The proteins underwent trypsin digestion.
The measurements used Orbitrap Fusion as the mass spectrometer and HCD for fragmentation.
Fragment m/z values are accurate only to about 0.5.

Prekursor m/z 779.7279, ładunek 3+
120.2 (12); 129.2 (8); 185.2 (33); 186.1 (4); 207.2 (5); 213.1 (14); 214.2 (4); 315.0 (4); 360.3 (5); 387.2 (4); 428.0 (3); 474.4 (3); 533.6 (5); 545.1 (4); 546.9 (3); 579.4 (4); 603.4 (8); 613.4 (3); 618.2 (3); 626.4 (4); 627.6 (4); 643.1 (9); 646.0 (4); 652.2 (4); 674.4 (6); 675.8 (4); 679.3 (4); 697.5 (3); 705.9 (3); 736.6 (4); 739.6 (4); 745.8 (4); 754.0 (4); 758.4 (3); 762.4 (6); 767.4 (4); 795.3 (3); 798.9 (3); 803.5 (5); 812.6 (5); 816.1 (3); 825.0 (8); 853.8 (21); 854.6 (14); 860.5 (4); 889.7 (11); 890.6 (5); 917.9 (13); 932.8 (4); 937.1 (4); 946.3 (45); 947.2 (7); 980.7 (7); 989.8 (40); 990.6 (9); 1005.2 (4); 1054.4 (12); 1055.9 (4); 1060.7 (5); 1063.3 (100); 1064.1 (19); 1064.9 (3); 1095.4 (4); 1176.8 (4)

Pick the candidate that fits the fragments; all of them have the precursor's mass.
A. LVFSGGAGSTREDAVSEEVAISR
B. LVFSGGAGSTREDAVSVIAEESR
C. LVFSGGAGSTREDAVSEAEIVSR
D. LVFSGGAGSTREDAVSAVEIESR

Candidate C: LVFSGGAGSTREDAVSEAEIVSR. Matched b and y ions stand at 14 for A, 13 for B, 16 for C and 13 for D.

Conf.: near certain, 99%
Peak annotations: [(120.2, "imm(F)"), (185.2, "a2"), (213.1, "b2"), (360.3, "b3"), (474.4, "y4"), (603.4, "y5"), (674.4, "y6"), (758.4, "b9-H2O"), (803.5, "y7"), (825.0, "y15^2"), (853.8, "y16^2"), (917.9, "y18^2"), (946.3, "y19^2"), (989.8, "y20^2"), (1054.4, "y21-H2O^2 or y21-NH3^2"), (1060.7, "y10"), (1063.3, "y21^2")]